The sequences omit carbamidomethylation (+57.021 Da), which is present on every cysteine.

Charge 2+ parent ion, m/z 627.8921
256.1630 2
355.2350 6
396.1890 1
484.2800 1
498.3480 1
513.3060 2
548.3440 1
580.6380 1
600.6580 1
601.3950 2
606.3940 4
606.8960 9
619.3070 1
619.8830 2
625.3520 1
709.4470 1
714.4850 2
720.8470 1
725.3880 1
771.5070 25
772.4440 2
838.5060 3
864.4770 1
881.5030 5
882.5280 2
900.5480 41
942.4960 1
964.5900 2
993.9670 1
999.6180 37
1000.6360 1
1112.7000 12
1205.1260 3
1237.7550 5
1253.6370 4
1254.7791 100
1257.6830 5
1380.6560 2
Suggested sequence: (+43.01)-VIVEGINLVKK
Chance of being right: 80%
Observed mass: 1253.770 Da
Annotation: 601.40 [y5] | 714.49 [y6] | 771.51 [y7] | 900.55 [y8] | 999.62 [y9] | 1112.70 [y10] | 256.16 [b2] | 355.24 [b3] | 484.28 [b4] | 881.50 [b8] | 882.53 [y8-H2O] | 548.34 [y10-NH3(2+)] | 864.48 [b8-NH3] | 1254.78 [p]

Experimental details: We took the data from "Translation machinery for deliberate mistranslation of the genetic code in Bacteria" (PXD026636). The sample was taken from Escherichia coli. Sample details: material: affinity-purified GFP-mCherry reporter protein; extract: trypsin and chymotrypsin digest. The proteins were cleaved with trypsin. For these measurements the instrument was timsTOF Pro.